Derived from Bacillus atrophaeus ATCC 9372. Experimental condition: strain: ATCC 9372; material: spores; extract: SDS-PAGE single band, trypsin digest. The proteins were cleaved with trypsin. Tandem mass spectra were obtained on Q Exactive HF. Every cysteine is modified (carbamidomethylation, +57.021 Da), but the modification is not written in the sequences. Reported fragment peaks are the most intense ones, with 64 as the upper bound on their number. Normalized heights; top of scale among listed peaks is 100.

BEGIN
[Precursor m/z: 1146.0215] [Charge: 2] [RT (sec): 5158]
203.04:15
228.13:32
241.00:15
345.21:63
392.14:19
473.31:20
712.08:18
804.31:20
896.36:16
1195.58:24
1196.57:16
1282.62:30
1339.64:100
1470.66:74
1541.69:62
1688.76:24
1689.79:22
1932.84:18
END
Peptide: LNMDEFAMGSSTENSGFKPTK [high]
Modifications: none; Theoretical neutral mass: 2290.0246 Da; Intensity explained: 83%; Protein match: Glutamyl-tRNA(Gln) amidotransferase subunit A (gatA, A0ABM5LTF3); Protein's organism: Bacillus atrophaeus; Order not shown by the fragments: L1-N2, D4-E5, S11-F17, P19-K21
Annotated peaks:
345.21,y3
473.31,y4
1195.58,y11
1282.62,y12
1339.64,y13
1470.66,y14
1541.69,y15
1688.76,y16
1932.84,y18
228.13,b2
804.31,b7-NH3
392.14,internal DEF